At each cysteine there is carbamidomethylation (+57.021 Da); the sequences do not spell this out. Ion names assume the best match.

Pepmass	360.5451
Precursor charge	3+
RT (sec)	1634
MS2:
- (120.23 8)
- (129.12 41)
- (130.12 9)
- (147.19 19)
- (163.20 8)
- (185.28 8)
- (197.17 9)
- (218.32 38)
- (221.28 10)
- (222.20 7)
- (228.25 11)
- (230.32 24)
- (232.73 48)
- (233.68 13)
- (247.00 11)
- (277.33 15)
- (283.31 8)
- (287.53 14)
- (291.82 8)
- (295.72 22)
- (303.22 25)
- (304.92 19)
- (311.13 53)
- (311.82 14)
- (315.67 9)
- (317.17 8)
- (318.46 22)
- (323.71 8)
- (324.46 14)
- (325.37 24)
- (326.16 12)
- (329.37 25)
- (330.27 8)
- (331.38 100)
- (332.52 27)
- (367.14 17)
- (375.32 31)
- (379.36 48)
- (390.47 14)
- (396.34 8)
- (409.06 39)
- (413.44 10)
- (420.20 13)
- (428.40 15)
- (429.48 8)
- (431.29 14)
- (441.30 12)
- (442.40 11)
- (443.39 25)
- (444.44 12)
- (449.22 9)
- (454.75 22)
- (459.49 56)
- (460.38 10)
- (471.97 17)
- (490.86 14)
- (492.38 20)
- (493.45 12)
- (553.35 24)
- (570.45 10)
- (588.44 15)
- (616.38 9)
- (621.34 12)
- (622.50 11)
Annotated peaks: 147.19: y1 +K, 218.32: y2 +A, 331.38: y3 +I, 459.49: y4 +Q, 588.44: y5 +E, 379.36: b4, 492.38: b5 +L, 247.00: b5++, 311.13: b6++ +E, 375.32: b7++ +Q, 460.38: y4 13C
Interpretation: AHVALEQIAK (prob. 0.99)
Modified residues: none; Elemental formula: C48H82N14O14; Measured neutral mass: 1078.613 Da

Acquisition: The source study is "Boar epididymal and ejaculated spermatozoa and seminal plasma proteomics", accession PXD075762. The sample derives from Sus scrofa domesticus. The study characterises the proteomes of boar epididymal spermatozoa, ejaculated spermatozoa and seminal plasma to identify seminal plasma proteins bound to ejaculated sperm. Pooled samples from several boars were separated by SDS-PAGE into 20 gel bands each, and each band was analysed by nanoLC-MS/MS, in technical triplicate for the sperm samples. Sample details: strain: Pietrain; material: epididymal spermatozoa; health: mature fertile; fraction: gel band 17; extract: SDS extraction, SDS-PAGE in-gel tryptic digest. The peptides come from proteins digested with trypsin. Recorded with CID fragmentation (instrument: LTQ Orbitrap Velos). Expect fragment mass errors of up to 0.5 m/z.